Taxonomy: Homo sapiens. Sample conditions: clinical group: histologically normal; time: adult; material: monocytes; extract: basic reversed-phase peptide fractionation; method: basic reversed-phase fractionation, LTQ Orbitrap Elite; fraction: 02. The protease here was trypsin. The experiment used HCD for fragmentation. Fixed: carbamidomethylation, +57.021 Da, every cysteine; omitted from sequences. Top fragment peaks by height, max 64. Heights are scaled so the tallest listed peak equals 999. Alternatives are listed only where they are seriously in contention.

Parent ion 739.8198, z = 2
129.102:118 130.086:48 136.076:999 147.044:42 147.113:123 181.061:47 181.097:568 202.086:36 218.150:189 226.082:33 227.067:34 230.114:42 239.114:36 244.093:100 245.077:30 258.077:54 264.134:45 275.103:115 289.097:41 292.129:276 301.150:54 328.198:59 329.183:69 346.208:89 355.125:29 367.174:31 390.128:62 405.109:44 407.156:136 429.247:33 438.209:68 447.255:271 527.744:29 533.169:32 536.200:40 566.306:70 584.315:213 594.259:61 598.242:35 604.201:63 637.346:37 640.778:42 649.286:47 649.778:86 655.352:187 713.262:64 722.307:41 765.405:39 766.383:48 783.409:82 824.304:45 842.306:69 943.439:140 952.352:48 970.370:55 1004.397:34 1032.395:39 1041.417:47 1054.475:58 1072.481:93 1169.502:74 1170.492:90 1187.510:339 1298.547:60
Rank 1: YQDECQAHTQAK - almost certain, 99%
Formula: C60H91N19O23S; Mass error: -0.4 ppm; Intensity explained: 78%; Cleavages seen: 10 of 11; Protein match: Ubinuclein-1 (UBN1, Q9NPG3); Position in protein: 463-474; Species: Homo sapiens
Ion assignments:
mz,ion
147.113,y1
218.150,y2
346.208,y3
447.255,y4
584.315,y5
655.352,y6
783.409,y7
943.439,y8
1072.481,y9
1187.510,y10
594.259,y10^2
292.129,b2
407.156,b3
536.200,b4
129.102,y1-H2O
130.086,y1-NH3
328.198,y3-H2O
329.183,y3-NH3
429.247,y4-H2O
566.306,y5-H2O
637.346,y6-H2O
765.405,y7-H2O
766.383,y7-NH3
1054.475,y9-H2O
527.744,y9-H2O^2
1169.502,y10-H2O
1170.492,y10-NH3
1298.547,y11-NH3
649.286,y11-H2O^2
649.778,y11-NH3^2
275.103,b2-NH3
390.128,b3-NH3
264.134,a2
227.067,int DE-H2O
230.114,int TQ
239.114,int HT
244.093,int QD
245.077,int DE
289.097,int CQ
301.150,int TQA
367.174,int HTQ
405.109,int DEC
438.209,int QAHT
533.169,int QDEC
136.076,immonium Y